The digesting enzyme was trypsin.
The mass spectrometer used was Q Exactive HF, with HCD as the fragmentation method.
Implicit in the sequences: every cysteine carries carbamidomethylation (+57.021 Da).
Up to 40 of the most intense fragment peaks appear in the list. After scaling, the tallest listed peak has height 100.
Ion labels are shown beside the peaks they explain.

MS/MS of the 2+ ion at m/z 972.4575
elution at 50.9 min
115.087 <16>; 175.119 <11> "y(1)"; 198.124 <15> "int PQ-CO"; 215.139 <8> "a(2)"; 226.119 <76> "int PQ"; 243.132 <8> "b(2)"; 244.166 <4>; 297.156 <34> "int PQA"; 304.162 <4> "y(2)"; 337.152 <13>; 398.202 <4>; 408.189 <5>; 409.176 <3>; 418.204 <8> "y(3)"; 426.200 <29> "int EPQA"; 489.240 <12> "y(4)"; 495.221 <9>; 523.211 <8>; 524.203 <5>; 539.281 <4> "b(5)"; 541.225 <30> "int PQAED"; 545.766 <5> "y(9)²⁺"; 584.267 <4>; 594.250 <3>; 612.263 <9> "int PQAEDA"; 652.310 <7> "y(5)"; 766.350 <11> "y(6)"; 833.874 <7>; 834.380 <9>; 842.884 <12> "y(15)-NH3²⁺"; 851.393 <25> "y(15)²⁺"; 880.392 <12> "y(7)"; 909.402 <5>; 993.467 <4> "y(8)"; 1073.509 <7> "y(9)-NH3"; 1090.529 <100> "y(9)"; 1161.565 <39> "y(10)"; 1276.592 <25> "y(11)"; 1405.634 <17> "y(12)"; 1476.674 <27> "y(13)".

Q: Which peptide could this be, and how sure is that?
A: LEPQAEDAPLNNYANER [almost certain]